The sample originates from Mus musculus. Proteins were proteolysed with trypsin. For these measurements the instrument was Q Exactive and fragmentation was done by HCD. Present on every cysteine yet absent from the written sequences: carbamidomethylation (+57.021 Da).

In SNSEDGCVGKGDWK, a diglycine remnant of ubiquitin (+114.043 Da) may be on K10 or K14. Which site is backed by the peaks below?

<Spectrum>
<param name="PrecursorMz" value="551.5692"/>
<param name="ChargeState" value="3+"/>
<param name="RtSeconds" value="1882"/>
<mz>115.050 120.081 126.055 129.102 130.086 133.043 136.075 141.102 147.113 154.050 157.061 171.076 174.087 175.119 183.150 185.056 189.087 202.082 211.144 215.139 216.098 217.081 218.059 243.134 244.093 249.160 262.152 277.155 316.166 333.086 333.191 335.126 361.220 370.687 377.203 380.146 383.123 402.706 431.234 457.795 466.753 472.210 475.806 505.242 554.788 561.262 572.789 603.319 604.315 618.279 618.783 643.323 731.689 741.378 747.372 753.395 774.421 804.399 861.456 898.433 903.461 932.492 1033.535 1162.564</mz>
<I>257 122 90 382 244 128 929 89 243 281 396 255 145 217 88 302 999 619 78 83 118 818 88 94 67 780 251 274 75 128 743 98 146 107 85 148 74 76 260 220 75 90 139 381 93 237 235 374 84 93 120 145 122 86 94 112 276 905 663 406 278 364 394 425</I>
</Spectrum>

The modification must be on K10, not on K14, to fit y1 at 147.113, y2 at 333.191 and y4 at 505.242. Site: K10. Peptide: SNSEDGCVGK[+114.0429]GDWK.

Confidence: high
What each peak is: y1-H2O at 129.102; y1-NH3 at 130.086; imm(C(cam)) at 133.043; y1 at 147.113; a2 at 174.087; b2-NH3 at 185.056; b2 at 202.082; y3-NH3(2+) at 216.098; y2-NH3 at 316.166; internal-DGC at 333.086; y2 at 333.191; y6(2+) at 402.706; y4 at 505.242; y10(2+) at 618.279; y10(2+)+i at 618.783; y5 at 747.372; y6 at 804.399; y7 at 903.461